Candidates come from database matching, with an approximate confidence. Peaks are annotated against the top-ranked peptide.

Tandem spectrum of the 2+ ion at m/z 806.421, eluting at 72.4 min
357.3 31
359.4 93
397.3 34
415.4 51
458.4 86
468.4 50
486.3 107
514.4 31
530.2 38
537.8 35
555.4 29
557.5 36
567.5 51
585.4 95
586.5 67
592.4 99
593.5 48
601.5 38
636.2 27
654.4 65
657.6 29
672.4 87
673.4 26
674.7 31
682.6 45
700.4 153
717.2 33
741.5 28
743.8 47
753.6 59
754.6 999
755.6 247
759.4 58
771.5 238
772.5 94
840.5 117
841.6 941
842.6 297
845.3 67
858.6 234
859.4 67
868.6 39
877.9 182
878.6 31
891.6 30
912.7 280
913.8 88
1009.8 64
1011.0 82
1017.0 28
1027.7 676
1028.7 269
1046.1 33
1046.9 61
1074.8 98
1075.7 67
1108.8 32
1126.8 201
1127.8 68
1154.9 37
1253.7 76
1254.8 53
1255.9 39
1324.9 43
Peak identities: b4 357.3, y3 359.4, y4 458.4, b5-H2O 468.4, b5 486.3, y10^2 514.4, a6 557.5, b6-H2O 567.5, b6 585.4, y5 586.5, y6 657.6, a7 672.4, b7 700.4, b8-H2O 753.6, y7 754.6, y7+i 755.6, b8 771.5, b8+i 772.5, b9-H2O 840.5, y8 841.6, y8+i 842.6, b9 858.6, b9+i 859.4, y9 912.7, y9+i 913.8, y10 1027.7, y10+i 1028.7, y11 1126.8, y11+i 1127.8, b13 1253.7, b13+i 1254.8
Ranked matches: {"AVADEVDASPAQVALR": 0.99}
Modifications: none | Calculated mass: 1610.8264 Da | Bond coverage: 10 of 15 | Residues whose order the peaks leave open: A1-D4, A14-R16

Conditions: Derived from Haloferax volcanii. Recorded for this sample: material: cytoplasmic extract, nickel affinity eluate; extract: His6-tag co-affinity isolation, tryptic digest. Cleaved with trypsin. MS2 spectra: CID, acquired on LTQ Orbitrap Velos. Low-resolution MS/MS; allow 0.5 m/z on fragment masses.